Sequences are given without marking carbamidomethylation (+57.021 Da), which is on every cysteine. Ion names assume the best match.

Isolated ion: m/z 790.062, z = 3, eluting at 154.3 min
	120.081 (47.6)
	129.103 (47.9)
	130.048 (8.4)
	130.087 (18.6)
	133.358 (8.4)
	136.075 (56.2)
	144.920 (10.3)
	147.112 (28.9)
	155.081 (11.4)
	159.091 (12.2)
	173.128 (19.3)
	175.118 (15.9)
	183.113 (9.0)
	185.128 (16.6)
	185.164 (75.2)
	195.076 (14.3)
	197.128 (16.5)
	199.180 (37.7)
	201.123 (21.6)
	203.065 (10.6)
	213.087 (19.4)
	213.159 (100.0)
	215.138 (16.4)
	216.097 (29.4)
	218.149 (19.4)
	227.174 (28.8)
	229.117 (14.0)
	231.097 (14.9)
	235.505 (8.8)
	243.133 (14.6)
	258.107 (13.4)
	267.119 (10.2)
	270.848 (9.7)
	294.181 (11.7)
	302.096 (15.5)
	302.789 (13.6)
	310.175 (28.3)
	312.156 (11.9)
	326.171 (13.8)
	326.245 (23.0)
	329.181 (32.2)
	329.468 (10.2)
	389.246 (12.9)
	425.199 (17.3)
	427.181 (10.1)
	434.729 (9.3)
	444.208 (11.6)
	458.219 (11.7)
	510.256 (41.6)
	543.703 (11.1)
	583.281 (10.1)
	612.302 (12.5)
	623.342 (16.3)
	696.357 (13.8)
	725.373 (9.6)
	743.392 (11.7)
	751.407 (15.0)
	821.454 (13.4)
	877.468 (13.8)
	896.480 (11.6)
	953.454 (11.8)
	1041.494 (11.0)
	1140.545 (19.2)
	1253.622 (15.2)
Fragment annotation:
ion	m/z
y1-18	129.10
y1-17	130.09
Y immonium	136.08
y1	147.11
a2	173.13
b2-18	183.11
b2	201.12
y2	218.15
b3-17	312.16
b3	329.18
int(DSQI)	444.21
b4	458.22
y4	510.26
y5	623.34
b7-18	725.37
b7	743.39
y8	953.45
Leading candidate: LSQELTAIETELSDSQIYEAK (prob. 99%)
Chemical formula: C102H166N24O40; Calculated mass: 2367.1693 Da; Explained intensity: 30%; Backbone bonds with an ion: 9 of 20; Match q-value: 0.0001; Source protein: Probable ATP-binding protein YheS (PMI2807, B4EYX1); Taxon: Proteus mirabilis; Residues whose order the peaks leave open: L1-S2, L5-A7, I8-S13, D14-Q16, Y18-E19
Likely co-fragmented peptide: VLLLDESLSALDYK, charge 2, m/z 789.93; its peaks: b2 213.16, y2 310.18, b3 326.25, y3 425.20, y6 696.36, y10 1140.55, y11 1253.62

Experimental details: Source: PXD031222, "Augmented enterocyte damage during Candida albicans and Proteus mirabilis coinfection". The study covers Candida albicans and Proteus mirabilis HI4320. Sample details: strain: HI4320; medium: KBM cell culture medium; treatment: none (unconditioned medium); time: 5 h. Cleavage enzyme: trypsin. Instrument used: Q Exactive HF.